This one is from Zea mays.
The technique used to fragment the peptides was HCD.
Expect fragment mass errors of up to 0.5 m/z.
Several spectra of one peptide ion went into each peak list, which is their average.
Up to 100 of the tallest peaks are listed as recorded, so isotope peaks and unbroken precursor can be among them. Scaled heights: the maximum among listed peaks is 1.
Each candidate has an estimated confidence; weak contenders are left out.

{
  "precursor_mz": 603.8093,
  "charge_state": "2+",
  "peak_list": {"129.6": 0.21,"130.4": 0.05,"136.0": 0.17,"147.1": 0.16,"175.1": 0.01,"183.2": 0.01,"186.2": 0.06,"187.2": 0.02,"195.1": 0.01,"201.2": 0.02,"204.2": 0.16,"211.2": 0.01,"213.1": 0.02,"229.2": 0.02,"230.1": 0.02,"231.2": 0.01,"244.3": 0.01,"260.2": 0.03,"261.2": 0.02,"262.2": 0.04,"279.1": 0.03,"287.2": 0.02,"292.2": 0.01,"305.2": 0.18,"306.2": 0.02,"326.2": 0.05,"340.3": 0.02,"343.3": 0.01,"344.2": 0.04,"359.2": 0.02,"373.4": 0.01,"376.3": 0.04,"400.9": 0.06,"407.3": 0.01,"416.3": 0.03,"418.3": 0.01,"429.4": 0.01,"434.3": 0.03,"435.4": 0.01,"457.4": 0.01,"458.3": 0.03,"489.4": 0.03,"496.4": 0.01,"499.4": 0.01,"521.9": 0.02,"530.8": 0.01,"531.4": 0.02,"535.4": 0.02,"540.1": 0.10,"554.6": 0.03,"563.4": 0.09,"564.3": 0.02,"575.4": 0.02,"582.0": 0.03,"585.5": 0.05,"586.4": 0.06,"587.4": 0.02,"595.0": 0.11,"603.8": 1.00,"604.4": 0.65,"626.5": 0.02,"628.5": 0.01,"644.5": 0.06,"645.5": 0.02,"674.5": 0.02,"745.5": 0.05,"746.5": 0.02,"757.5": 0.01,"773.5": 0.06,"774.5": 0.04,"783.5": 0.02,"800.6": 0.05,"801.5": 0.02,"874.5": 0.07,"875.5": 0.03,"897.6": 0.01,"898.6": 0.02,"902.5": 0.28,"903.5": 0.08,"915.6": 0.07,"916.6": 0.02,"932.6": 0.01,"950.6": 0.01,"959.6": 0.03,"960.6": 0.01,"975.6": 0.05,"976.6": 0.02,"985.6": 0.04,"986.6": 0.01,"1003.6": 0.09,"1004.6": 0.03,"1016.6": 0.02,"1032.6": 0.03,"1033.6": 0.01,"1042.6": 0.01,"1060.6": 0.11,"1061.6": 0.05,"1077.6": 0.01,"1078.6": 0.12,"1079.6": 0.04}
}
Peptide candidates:
1. GAYDRPLETGK (very strong)
Elemental formula: C52H83N15O18 | Calculated monoisotopic mass: 1205.6041 Da | Matched intensity: 46% | Bonds covered: 9 of 10
Peak identities: y1 +K (147.1), y2 +G (204.2), y3 +T (305.2), y4 +E (434.3), y6 +PL (644.5), y7 +R (800.6), y7^2 (400.9), y8 +D (915.6), y8^2 (458.3), y9 +Y (1078.6), y9^2 (540.1), y10^2 +A (575.4), b3 +GAY (292.2), b4 +D (407.3), b5 +R (563.4), b7 +PL (773.5), b8 +E (902.5), b9 +T (1003.6), b10 +G (1060.6), y2-H2O (186.2), y3-H2O (287.2), y4-H2O (416.3), y6-H2O (626.5), y7-NH3 (783.5), y8-H2O (897.6), y8-NH3 (898.6), b9-H2O (985.6), b10-H2O (1042.6), a7 (745.5), a8 (874.5), a9 (975.6), precursor-H2O^2 (595.0), imm(Y) (136.0), b5 13C (564.3), y6 13C (645.5), b7 13C (774.5), y7 13C (801.5), b8 13C (903.5), y8 13C (916.6), b9 13C (1004.6), y9 13C (1079.6)